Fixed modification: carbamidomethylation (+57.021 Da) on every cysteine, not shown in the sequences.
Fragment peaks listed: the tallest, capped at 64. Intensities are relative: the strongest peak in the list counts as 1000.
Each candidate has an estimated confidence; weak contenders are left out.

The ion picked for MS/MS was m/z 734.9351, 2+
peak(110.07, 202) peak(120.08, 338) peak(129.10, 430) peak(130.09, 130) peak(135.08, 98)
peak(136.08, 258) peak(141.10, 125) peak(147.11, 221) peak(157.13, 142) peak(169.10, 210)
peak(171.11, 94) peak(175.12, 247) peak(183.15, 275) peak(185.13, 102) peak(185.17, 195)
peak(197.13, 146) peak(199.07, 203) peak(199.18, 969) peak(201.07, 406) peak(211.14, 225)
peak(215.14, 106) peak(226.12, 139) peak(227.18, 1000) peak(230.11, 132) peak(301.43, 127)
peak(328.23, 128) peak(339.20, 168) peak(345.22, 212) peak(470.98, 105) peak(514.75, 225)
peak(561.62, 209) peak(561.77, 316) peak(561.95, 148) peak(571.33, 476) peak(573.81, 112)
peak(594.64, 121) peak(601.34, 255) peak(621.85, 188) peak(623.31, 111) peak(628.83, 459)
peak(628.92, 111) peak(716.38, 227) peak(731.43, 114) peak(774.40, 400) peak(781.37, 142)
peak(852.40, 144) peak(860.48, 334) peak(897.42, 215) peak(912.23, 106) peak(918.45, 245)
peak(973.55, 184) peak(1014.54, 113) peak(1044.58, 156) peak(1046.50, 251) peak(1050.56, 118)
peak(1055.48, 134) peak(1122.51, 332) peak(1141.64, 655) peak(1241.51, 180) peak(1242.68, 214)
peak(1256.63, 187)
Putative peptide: LITPALEEGVTVVK (confidence 0.99)
Calculated monoisotopic mass: 1467.8548 Da
Error: +0.5 ppm
Share of listed intensity explained: 36%
Bonds covered: 7 of 13
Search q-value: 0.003
Species: Danio rerio
Specificity: one end was not made by the enzyme
Identified fragments:
| m/z | ion |
|---|---|
| 227.18 | b2 |
| 199.18 | a2 |
| 1141.64 | y11 |
| 571.33 | y11++ |
| 129.10 | y1-H2O |
| 860.48 | y8 |
| 147.11 | y1 |
| 1242.68 | y12 |
| 621.85 | y12++ |
| 973.55 | y9 |
| 1044.58 | y10 |
| 130.09 | y1-NH3 |
| 328.23 | b3 |
| 731.43 | y7 |

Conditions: The material is from Danio rerio. Recorded for this sample: material: gastrointestinal tract. Proteins were proteolysed with trypsin. Spectra were acquired by HCD fragmentation; the instrument was Q Exactive HF.